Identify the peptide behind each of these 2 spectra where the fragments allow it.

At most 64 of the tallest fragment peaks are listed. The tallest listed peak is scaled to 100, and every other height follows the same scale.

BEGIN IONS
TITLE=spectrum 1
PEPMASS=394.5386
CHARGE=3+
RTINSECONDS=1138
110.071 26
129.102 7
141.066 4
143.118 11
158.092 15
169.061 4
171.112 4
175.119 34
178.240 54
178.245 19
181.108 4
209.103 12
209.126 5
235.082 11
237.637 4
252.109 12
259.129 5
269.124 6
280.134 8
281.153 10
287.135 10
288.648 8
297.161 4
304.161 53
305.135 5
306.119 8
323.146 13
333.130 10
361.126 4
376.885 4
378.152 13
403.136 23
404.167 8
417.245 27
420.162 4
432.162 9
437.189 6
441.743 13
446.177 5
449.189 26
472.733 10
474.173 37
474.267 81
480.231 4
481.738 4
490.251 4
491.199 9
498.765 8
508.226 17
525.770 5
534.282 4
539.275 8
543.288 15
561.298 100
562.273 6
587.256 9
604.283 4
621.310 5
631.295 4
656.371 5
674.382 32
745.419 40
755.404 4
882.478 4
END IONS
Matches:
1. NANHALSGLER: very strong, 99%
Modified residues: none
Theoretical neutral mass: 1180.5949 Da
Bonds covered: 10 of 10
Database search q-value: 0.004
Source protein: Laminin subunit beta-2 (LAMB2, P55268)
Assignments: [(175.119, "y1"), (304.161, "y2"), (417.245, "y3"), (209.126, "y3++"), (474.267, "y4"), (237.637, "y4++"), (561.298, "y5"), (281.153, "y5++"), (674.382, "y6"), (745.419, "y7"), (882.478, "y8"), (441.743, "y8++"), (498.765, "y9++"), (534.282, "y10++"), (437.189, "b4"), (508.226, "b5"), (621.310, "b6"), (287.135, "y2-NH3"), (543.288, "y5-H2O"), (656.371, "y6-H2O"), (490.251, "y9-NH3++"), (525.770, "y10-NH3++"), (169.061, "b2-NH3"), (420.162, "b4-NH3"), (491.199, "b5-NH3"), (604.283, "b6-NH3"), (158.092, "a2"), (480.231, "a5"), (143.118, "internal GL-CO"), (171.112, "internal GL"), (181.108, "internal HA-CO"), (209.103, "internal HA"), (252.109, "internal NH"), (323.146, "internal ANH"), (110.071, "immonium H")]

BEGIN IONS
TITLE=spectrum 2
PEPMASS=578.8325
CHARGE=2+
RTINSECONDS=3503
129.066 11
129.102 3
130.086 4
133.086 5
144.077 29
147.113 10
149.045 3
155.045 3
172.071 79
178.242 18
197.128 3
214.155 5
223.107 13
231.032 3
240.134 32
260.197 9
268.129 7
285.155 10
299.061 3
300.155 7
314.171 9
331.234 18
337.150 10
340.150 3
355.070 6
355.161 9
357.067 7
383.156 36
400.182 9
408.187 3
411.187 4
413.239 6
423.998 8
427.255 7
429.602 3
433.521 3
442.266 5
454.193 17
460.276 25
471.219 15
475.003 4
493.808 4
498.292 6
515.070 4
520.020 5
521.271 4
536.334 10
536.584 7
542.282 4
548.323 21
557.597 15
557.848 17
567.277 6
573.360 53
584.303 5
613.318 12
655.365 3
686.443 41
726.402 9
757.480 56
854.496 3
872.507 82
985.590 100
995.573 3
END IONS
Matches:
1. [Carbamyl]-QLDALLEALK: moderate, 80%
Assignments: [(147.113, "y1"), (260.197, "y2"), (331.234, "y3"), (460.276, "y4"), (573.360, "y5"), (686.443, "y6"), (757.480, "y7"), (872.507, "y8"), (985.590, "y9"), (172.071, "b1"), (285.155, "b2"), (400.182, "b3"), (471.219, "b4"), (584.303, "b5"), (129.102, "y1-H2O"), (130.086, "y1-NH3"), (442.266, "y4-H2O"), (854.496, "y8-H2O"), (268.129, "b2-NH3"), (383.156, "b3-NH3"), (454.193, "b4-NH3"), (567.277, "b5-NH3"), (144.077, "a1"), (300.155, "internal LDA"), (314.171, "internal LEA"), (413.239, "internal LDAL"), (427.255, "internal ALLE")]

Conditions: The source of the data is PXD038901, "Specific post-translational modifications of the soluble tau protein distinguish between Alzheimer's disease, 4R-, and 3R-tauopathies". The biological source of the sample is Homo sapiens. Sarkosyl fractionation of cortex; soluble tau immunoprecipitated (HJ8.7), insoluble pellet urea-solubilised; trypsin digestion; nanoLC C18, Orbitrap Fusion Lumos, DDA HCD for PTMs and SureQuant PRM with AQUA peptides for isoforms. Peptides were generated by digestion with trypsin. The instrument was Orbitrap Fusion Lumos, and the fragmentation method was HCD.